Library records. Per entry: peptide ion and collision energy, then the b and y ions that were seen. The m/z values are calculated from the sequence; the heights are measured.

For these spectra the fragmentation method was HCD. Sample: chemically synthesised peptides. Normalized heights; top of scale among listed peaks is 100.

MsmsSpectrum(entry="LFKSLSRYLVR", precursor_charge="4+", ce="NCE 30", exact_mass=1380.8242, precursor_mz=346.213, mz=[175.119, 274.187, 374.565, 387.271, 397.238, 423.587, 453.780, 497.296, 550.335, 561.343], rel_int=[13, 2, 2, 2, 11, 3, 9, 100, 4, 39], label=["y1", "y2", "y9+++", "y3", "y6++", "y10+++", "y7++", "y8++", "y4", "y9++"])

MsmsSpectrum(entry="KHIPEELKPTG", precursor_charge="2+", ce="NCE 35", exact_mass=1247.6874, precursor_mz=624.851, mz=[177.087, 266.161, 274.140, 379.245, 402.235, 435.732, 492.274, 515.319, 536.811, 560.803, 587.335, 605.341, 644.361, 734.383, 847.467, 870.457, 975.562, 983.541, 1120.600], rel_int=[10, 46, 100, 91, 22, 4, 1, 6, 2, 10, 3, 2, 2, 7, 15, 56, 14, 12, 2], label=["y2", "b2", "y3", "b3", "y4", "y8++", "y9++", "y5", "b9++", "y10++", "b10++", "b5", "y6", "b6", "b7", "y8", "b8", "y9", "y10"])

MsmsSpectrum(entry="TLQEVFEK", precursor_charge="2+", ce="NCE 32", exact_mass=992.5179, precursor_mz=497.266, mz=[147.113, 215.139, 276.155, 343.198, 423.224, 472.240, 522.292, 651.335, 779.393, 892.477], rel_int=[19, 35, 21, 4, 60, 4, 33, 40, 100, 11], label=["y1", "b2", "y2", "b3", "y3", "b4", "y4", "y5", "y6", "y7"])

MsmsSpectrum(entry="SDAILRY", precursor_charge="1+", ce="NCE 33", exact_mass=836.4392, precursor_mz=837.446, mz=[203.066, 274.103, 338.182, 387.187, 451.266, 500.271, 564.350, 635.388, 656.373], rel_int=[4, 45, 4, 27, 4, 6, 2, 100, 14], label=["b2", "b3", "y2", "b4", "y3", "b5", "y4", "y5", "b6"])

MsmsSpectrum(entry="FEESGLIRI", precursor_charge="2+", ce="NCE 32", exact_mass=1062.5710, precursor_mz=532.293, mz=[132.102, 277.118, 288.203, 401.287, 406.161, 514.371, 571.393, 658.425, 787.467, 916.510], rel_int=[4, 44, 10, 11, 6, 5, 22, 50, 100, 25], label=["y1", "b2", "y2", "y3", "b3", "y4", "y5", "y6", "y7", "y8"])

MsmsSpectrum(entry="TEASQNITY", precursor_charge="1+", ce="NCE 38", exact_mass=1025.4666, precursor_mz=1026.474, mz=[182.081, 231.098, 283.129, 302.135, 389.167, 517.225, 631.268, 744.352], rel_int=[4, 100, 11, 49, 12, 5, 6, 1], label=["y1", "b2", "y2", "b3", "b4", "b5", "b6", "b7"])

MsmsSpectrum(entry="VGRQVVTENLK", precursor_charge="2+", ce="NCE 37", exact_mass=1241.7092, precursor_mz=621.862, mz=[147.113, 157.097, 260.197, 270.666, 313.198, 320.200, 370.724, 374.240, 435.246, 441.257, 492.267, 503.282, 540.325, 548.809, 572.328, 604.330, 639.394, 703.398, 740.441, 802.467, 869.484, 930.525, 983.527, 1096.611], rel_int=[56, 1, 29, 2, 16, 2, 5, 16, 6, 9, 7, 4, 23, 2, 2, 12, 48, 7, 19, 3, 67, 2, 100, 12], label=["y1", "b2", "y2", "b5++", "b3", "b6++", "b7++", "y3", "b8++", "b4", "b9++", "y4", "b5", "b10++", "y10++", "y5", "b6", "y6", "b7", "y7", "b8", "y8", "b9", "b10"])

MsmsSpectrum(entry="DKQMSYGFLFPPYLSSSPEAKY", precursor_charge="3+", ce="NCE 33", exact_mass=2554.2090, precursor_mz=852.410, mz=[182.081, 244.129, 304.158, 310.176, 372.188, 381.213, 479.210, 503.228, 535.752, 590.260, 607.309, 621.306, 669.832, 694.341, 753.324, 781.373, 810.345, 868.405, 931.445, 957.413, 981.489, 983.485, 1070.498, 1144.552, 1217.566, 1241.605, 1338.658], rel_int=[4, 7, 1, 27, 6, 19, 3, 6, 2, 4, 21, 9, 100, 6, 3, 6, 7, 16, 1, 15, 10, 2, 14, 5, 12, 19, 17], label=["y1", "b2", "y5++", "y2", "b3", "y3", "b8++", "b4", "b9++", "b5", "y5", "y11++", "y12++", "y6", "b6", "y7", "b7", "y8", "b16++", "b8", "y9", "y17++", "b9", "y10", "b10", "y11", "y12"])